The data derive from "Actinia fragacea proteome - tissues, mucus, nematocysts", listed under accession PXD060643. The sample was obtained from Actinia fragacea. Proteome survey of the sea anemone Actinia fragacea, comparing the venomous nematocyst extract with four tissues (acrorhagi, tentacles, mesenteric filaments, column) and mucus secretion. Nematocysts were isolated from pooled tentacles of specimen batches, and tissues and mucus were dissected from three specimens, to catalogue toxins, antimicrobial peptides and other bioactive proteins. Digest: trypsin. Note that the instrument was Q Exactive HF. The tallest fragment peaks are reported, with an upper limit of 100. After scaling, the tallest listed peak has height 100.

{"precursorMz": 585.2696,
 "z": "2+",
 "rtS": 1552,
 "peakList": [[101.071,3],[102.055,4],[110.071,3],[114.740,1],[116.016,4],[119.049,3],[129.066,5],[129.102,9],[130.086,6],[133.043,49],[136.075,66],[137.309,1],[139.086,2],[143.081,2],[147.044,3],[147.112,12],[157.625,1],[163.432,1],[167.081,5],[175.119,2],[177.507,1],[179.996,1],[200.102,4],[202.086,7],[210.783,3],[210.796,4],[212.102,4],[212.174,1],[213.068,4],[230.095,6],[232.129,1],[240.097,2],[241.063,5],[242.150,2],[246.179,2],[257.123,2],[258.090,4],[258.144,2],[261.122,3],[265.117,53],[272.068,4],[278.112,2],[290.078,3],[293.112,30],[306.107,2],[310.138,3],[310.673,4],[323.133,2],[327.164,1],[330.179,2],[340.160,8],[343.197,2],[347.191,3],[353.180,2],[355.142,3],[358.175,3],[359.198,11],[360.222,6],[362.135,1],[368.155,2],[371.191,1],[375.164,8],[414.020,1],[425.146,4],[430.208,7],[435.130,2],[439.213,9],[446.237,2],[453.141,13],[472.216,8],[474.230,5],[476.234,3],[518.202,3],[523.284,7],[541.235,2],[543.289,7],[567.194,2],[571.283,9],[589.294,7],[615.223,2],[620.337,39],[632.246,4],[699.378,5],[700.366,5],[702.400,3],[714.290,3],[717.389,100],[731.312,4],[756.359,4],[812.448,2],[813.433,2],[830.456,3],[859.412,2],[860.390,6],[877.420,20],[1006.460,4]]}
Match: YEC[+57.0215]PPYNVK
Confidence in the match: almost certain, 99%
Mods: carbamidomethylation on C3 | Calculated mass: 1168.5223 Da | Error: +2.0 ppm | Cleavages seen: 8 of 8 | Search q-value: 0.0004 | Precursor neutral mass: 1168.525 Da | Residues the ladder does not order: none
Peaks accounted for: 102.06 immonium E | 129.10 y1-H2O | 130.09 y1-NH3 | 133.04 immonium C(cam) | 136.08 immonium Y | 147.11 y1 | 230.10 int(C[+57.0215]P-CO) | 246.18 y2 | 258.09 int(C[+57.0215]P) | 261.12 int(PY) | 265.12 a2 | 272.07 int(EC[+57.0215]-H2O) | 278.11 int(YN) | 290.08 int(EC[+57.0215]) | 293.11 b2 | 310.67 y5(2+) | 343.20 y3-NH3 | 355.14 int(C[+57.0215]PP) | 358.18 int(PPY) | 359.20 y6(2+) | 360.22 y3 | 375.16 int(PYN) | 425.15 a3 | 435.13 b3-H2O | 439.21 y7(2+) | 453.14 b3 | 472.22 int(PPYN) | 474.23 int(PYNV) | 518.20 int(C[+57.0215]PPY) | 523.28 y4 | 571.28 int(PPYNV) | 620.34 y5 | 700.37 y6-NH3 | 717.39 y6 | 860.39 y7-NH3 | 877.42 y7 | 1006.46 y8